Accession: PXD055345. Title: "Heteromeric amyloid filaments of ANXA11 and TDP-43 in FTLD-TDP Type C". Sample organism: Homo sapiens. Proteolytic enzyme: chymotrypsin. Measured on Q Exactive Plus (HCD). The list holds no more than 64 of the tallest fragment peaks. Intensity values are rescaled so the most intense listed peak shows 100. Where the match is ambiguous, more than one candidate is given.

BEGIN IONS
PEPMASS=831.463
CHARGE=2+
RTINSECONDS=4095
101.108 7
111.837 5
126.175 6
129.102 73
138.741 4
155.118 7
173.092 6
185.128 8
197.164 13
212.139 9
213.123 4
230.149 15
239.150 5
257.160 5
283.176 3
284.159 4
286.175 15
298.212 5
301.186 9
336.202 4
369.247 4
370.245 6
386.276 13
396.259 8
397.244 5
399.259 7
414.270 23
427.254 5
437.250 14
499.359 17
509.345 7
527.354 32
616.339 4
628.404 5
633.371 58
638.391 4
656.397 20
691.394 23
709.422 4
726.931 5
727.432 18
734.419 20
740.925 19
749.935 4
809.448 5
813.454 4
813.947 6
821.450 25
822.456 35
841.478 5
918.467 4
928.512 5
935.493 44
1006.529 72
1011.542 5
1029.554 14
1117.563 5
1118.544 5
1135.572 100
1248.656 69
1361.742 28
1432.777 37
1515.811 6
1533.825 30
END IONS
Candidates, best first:
- KTALLEANSTPVRVY	99%
Mods: none | Formula: C74H124N20O23 | Cleavages seen: 13 of 14 | Neutral mass: 1660.911 Da | Order taken from the database: P11-V12
Identified fragments:
437.250  y3
633.371  y5
734.419  y6
821.450  y7
935.493  y8
1006.529  y9
1135.572  y10
1248.656  y11
1361.742  y12
1432.777  y13
1533.825  y14
230.149  b2
301.186  b3
414.270  b4
527.354  b5
656.397  b6
727.432  b7
841.478  b8
928.512  b9
1029.554  b10
691.394  b13(2+)
740.925  b14(2+)
616.339  y5-17
918.467  y8-17
1117.563  y10-18
1118.544  y10-17
1515.811  y14-18
212.139  b2-18
213.123  b2-17
283.176  b3-18
284.159  b3-17
396.259  b4-18
397.244  b4-17
509.345  b5-18
638.391  b6-18
709.422  b7-18
1011.542  b10-18
101.108  a1
386.276  a4
499.359  a5
628.404  a6
822.456  p-18(2+)
173.092  internal-TA
185.128  internal-AL
286.175  internal-TAL
298.212  internal-ALL
399.259  internal-TALL
427.254  internal-ALLE